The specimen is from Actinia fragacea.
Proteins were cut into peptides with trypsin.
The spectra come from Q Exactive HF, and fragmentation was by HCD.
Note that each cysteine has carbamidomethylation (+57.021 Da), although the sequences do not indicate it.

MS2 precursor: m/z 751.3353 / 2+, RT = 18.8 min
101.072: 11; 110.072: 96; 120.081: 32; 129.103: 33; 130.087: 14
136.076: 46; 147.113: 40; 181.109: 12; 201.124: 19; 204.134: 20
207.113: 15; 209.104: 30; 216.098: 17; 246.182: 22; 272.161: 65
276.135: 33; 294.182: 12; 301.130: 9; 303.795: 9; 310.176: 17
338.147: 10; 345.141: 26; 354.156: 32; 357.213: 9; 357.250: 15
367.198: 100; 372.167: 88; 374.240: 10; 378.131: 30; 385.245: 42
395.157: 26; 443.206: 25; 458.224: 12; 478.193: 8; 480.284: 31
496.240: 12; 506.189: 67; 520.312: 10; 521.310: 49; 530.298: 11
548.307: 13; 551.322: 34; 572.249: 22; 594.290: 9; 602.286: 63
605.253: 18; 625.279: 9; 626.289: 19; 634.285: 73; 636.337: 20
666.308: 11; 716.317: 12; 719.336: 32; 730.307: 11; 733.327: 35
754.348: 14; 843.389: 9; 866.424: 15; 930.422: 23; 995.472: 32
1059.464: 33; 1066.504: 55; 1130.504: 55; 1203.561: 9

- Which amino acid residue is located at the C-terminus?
  It is lysine (K).

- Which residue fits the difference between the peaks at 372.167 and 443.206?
  Spacing 71.039 -> alanine (A), residue mass 71.037.

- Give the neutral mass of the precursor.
  Neutral mass: 1500.656 Da; formula: (m/z − 1.00728) × 2.

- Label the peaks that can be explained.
  110.072 [immonium H], 129.103 [y1-18], 130.087 [y1-17], 136.076 [immonium Y], 147.113 [y1], 181.109 [internal-HA-28], 201.124 [internal-SI], 207.113 [a2], 209.104 [internal-HA], 301.130 [internal-YH], 310.176 [y2], 338.147 [internal-HAE], 354.156 [b3-18], 367.198 [y3], 372.167 [b3], 443.206 [b4], 496.240 [y4], 572.249 [b5], 602.286 [y11-64(2+)], 625.279 [y11-18(2+)], 634.285 [y11(2+)], 666.308 [y6-64], 719.336 [precursor-64(2+)], 730.307 [y6], 754.348 [b7-18], 843.389 [y7], 866.424 [y8-64], 930.422 [y8], 995.472 [y9-64], 1059.464 [y9], 1066.504 [y10-64], 1130.504 [y10], 1203.561 [y11-64]

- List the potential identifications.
  1. AYHAESISM[+15.9949]EGYK, probability 0.99

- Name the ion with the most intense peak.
  mz=367.198; ion=y3; description=the last 3 residues (GYK), charge 1+

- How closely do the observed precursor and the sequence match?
  Against the calculated m/z of 751.3350, the error is +0.4 ppm.

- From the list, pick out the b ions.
  b3, b4 and b5.

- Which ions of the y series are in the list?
  y1, y2, y3, y4, y6, y7, y8, y9, y10 and y11.